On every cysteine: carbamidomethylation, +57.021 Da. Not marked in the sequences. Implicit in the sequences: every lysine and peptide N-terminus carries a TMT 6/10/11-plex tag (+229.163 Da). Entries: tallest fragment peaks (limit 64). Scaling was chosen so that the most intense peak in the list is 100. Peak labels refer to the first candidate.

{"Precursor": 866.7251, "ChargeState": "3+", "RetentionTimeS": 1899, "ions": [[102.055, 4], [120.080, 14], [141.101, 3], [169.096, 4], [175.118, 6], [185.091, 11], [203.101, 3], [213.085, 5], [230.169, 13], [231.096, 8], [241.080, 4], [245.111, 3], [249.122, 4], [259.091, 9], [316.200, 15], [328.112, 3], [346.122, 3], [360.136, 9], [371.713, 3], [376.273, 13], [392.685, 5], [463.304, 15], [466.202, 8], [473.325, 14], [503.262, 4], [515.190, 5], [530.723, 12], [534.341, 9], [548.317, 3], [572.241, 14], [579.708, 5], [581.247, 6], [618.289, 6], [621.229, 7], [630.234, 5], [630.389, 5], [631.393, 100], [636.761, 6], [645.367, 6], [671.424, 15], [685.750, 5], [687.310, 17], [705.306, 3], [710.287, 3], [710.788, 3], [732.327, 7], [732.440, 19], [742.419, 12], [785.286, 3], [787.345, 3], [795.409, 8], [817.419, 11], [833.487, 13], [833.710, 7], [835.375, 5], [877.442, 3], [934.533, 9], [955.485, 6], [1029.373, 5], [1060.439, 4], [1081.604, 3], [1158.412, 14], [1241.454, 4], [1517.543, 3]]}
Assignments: 376.273 (y1), 463.304 (y2), 534.341 (y3), 631.393 (y4), 316.200 (y4(2+)), 732.440 (y5), 833.487 (y6), 934.533 (y7), 1081.604 (y8), 503.262 (b3), 618.289 (b4), 785.286 (b5), 1029.373 (b7), 1158.412 (b8), 1517.543 (b11), 687.310 (b5-H3PO4), 1060.439 (b8-H3PO4), 1241.454 (b9-H2O), 141.101 (int. PA-CO), 169.096 (int. PA), 185.091 (int. TT-H2O), 203.101 (int. TT), 213.085 (int. ET-H2O), 231.096 (int. ET), 241.080 (int. EE-H2O), 249.122 (int. FT), 259.091 (int. EE), 360.136 (int. ETE), 102.055 (imm. E), 120.080 (imm. F), 230.169 (cleaved tag)
Top hit: GSEDS(+79.97)PM(+15.99)ETEEFTTTPASK - firm
PTMs: phosphorylation on S5 and oxidation on M7 | Elemental formula: C100[13C]8H171N22[15N]2O45PS | Theoretical neutral mass: 2597.1498 Da | Precursor mass error: +1.4 ppm | Explained intensity: 62% | Backbone bonds with an ion: 13 of 18 | Species: Danio rerio | Precursor neutral mass: 2597.153 Da

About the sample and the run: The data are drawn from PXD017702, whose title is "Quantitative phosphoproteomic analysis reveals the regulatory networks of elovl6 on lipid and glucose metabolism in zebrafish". The sample was taken from Danio rerio. Recorded for this sample: material: liver; extract: IMAC phosphopeptide enrichment; tmt mix: wild type and elovl6 knockout livers. enzyme=trypsin. Fragmentation by HCD; spectra measured on Q Exactive Plus.